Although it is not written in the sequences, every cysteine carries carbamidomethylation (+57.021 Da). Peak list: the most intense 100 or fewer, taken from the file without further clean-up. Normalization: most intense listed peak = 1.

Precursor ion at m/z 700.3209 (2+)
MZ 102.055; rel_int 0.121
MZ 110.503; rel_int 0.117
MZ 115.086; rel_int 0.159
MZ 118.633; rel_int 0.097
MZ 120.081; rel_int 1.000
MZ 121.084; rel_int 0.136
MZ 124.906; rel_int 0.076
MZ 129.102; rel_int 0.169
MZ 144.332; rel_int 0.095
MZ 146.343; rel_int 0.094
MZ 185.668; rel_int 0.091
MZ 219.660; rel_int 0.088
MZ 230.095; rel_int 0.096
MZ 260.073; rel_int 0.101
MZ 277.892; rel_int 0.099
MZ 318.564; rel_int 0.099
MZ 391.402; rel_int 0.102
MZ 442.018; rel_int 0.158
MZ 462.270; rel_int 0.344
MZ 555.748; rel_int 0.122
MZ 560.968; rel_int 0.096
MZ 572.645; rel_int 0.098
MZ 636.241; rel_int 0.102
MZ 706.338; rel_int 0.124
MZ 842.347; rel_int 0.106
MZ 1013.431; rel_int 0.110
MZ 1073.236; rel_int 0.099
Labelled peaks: 462.27 y4, 706.34 y6 +DE, 1013.43 y8 +CF, 555.75 y9^2 +P, 129.10 y1-H2O, 115.09 a2, 102.06 immonium E, 120.08 immonium F, 121.08 immonium F isotope
First choice: AAFPCFDEPAFK, probable, 90%
Theoretical neutral mass: 1398.6278 Da
Error: -0.4 ppm
Matched intensity: 56%
Cleavages seen: 4 of 11
Source protein: Aminopeptidase (ERAP1, A0A671WWW6)
Protein positions: 178-189
Protein's organism: Sparus aurata
Measured neutral mass: 1398.627 Da

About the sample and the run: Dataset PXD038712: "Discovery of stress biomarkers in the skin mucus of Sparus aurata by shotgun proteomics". Source species: Sparus aurata. Sample details: material: skin mucus; treatment: hypoxia. Protease: trypsin. The experiment used Q Exactive as its mass spectrometer.